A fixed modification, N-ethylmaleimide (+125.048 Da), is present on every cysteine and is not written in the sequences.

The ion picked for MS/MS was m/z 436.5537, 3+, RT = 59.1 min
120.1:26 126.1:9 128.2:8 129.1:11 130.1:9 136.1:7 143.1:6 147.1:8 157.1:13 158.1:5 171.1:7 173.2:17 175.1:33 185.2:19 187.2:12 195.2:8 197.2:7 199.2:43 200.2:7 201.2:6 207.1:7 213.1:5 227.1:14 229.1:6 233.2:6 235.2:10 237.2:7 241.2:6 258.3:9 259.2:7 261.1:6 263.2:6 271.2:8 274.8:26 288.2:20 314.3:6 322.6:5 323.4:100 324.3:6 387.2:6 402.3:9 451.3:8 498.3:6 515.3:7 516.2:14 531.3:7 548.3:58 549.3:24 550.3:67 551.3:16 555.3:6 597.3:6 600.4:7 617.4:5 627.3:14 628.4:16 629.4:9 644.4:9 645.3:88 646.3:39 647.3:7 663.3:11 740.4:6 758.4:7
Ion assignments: imm. F = 120.1, a1 = 143.1, y1-H2O = 157.1, b1 = 171.1, y1 = 175.1, b2-NH3 = 241.2, b2 = 258.3, y2-NH3 = 271.2, y2 = 288.2, b5^2+ = 323.4, b3 = 387.2, b4-H2O = 498.3, b4 = 516.2, y4 = 550.3, y4 iso1 = 551.3, b5-H2O = 627.3, b5 = 645.3, b5 iso1 = 646.3, y5 = 663.3, b6-H2O = 740.4, b6 = 758.4
Candidate: (ac)-KSEEEIDFLR
Chance of being right: 0.85
Mods: acetylation on the N-terminus; Molecular formula: C57H90N14O21; Precursor mass error: -0.9 ppm; Intensity explained: 52%; Backbone bonds with an ion: 8 of 9; Source protein: Eukaryotic translation initiation factor 3 subunit L (EIF3L, Q9Y262); Precursor neutral mass: 1306.639 Da

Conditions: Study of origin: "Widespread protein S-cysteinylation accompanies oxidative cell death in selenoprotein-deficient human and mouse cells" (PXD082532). The study covers Homo sapiens and Mus musculus. In situ TCA precipitation, lysis with NEM thiol blocking, acetone re-precipitation, in-gel trypsin digestion; C18 nanoLC 130-min gradient, Orbitrap Fusion Lumos with FAIMS (-40/-55/-70 V), DDA with HCD and ion-trap MS2. The proteins were cleaved with trypsin. The instrument was Orbitrap Fusion Lumos, and the fragmentation method was HCD. Fragments were measured at unit resolution, so match them within 0.5 m/z.